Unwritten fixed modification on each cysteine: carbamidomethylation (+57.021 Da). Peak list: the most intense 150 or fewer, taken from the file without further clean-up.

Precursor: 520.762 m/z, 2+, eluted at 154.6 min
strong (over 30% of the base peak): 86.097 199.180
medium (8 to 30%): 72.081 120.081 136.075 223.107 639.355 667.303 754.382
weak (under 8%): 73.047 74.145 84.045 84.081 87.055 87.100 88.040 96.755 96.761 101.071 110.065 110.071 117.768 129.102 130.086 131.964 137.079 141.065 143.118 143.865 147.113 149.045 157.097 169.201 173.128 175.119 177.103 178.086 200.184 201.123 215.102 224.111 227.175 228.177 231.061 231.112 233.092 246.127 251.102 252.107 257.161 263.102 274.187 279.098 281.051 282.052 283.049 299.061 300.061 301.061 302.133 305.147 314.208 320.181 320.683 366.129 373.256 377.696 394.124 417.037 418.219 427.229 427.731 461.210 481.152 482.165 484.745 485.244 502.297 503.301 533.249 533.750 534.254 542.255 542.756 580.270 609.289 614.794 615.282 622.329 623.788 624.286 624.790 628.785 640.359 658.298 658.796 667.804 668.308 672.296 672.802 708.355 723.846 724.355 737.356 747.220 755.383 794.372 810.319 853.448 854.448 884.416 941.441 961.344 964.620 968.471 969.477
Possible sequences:
1. VGFDSNFVR: high, 90%
Modified residues: none; Calculated mass: 1039.5087 Da; From protein: NADPH--cytochrome P450 reductase (TRIADDRAFT_63169, B3RJK4); Measured neutral mass: 1039.509 Da
Identified fragments: 72.081 = imm(V), 120.081 = imm(F), 175.119 = y1, 274.187 = y2, 129.102 = a2, 622.329 = y5, 737.356 = y6, 941.441 = y8, 257.161 = y2-NH3, 87.055 = imm(N), 884.416 = y7, 157.097 = b2, 88.040 = imm(D)
Another precursor seems to contribute: ILSYDDVDHEVVR [z=3] - 227.175 = b2, 314.208 = b3, 373.256 = y3, 502.297 = y4, 639.355 = y5, 754.382 = y6, 853.448 = y7, 968.471 = y8

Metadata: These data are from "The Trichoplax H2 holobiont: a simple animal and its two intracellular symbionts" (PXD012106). The origin of the sample is Trichoplax sp. H2. Sample conditions: material: whole animals. Digestion protease: trypsin. These are HCD spectra acquired on Q Exactive.